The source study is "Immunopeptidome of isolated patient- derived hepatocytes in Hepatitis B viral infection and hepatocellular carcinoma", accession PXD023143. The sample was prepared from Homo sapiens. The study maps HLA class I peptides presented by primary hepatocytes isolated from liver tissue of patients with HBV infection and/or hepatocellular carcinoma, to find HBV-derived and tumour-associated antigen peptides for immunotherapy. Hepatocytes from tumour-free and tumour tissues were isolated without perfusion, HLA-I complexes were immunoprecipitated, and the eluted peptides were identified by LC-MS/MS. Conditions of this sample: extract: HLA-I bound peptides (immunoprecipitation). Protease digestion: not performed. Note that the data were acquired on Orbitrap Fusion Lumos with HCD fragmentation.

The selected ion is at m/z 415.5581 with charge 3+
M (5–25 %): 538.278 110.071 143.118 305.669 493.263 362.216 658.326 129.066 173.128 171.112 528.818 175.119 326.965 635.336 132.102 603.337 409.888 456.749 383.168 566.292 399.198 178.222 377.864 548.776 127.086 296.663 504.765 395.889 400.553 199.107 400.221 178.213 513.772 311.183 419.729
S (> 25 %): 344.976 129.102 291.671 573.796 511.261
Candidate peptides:
  [-17.0265]-QRDKVSSKNSL (confidence 0.99)
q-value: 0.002; Protein: Heat shock cognate 71 kDa protein (HSPA8, P11142); Residues: 532-542; Observed mass: 1243.652 Da
Labelled peaks: y1 at 132.102, b5-18^2 at 296.663, b5^2 at 305.669, b3 at 383.168, b8^2 at 456.749, b9-18^2 at 504.765, b4 at 511.261, b9^2 at 513.772, b10-17^2 at 548.776, y6 at 635.336